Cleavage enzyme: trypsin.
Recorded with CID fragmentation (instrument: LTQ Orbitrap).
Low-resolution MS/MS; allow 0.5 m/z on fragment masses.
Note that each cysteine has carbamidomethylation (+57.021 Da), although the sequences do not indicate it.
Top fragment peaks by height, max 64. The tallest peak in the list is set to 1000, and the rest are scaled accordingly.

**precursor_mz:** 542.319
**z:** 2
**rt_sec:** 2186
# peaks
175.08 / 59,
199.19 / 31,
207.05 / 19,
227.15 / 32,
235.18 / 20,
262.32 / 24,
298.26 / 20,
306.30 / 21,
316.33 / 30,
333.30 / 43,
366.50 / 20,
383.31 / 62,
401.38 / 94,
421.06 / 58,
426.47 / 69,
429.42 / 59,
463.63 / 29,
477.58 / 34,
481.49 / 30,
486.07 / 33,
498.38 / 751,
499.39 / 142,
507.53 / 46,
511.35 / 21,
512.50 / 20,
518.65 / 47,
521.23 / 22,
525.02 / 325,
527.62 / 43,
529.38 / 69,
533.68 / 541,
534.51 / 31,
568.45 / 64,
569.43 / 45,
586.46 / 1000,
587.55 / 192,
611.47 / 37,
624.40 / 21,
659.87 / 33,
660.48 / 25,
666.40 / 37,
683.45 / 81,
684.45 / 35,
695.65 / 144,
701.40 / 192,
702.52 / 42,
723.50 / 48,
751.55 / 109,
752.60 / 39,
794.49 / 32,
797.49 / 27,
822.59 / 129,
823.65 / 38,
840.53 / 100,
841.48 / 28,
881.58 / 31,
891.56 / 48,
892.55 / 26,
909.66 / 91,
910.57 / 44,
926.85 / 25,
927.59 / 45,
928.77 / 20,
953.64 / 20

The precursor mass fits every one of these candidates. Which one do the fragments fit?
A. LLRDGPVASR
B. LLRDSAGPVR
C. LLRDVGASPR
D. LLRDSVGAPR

A fits best. Matched ions (b and y): 14 for A, 10 for B, 9 for C and 11 for D.

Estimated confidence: secure
Fragment assignments: 199.19 a2, 227.15 b2, 262.32 y2, 316.33 y3-NH3, 333.30 y3, 383.31 b3, 481.49 b4-NH3, 498.38 b4, 499.39 b4 isotope, 511.35 y5-H2O, 529.38 y5, 533.68 parent-H2O^2+, 568.45 y6-H2O, 586.46 y6, 587.55 y6 isotope, 624.40 a6, 683.45 y7-H2O, 701.40 y7, 702.52 y7 isotope, 723.50 a7, 751.55 b7, 752.60 b7 isotope, 822.59 b8, 823.65 b8 isotope, 840.53 y8-NH3, 841.48 y8-NH3 isotope, 881.58 a9, 891.56 b9-H2O, 909.66 b9, 910.57 b9 isotope, 953.64 y9-NH3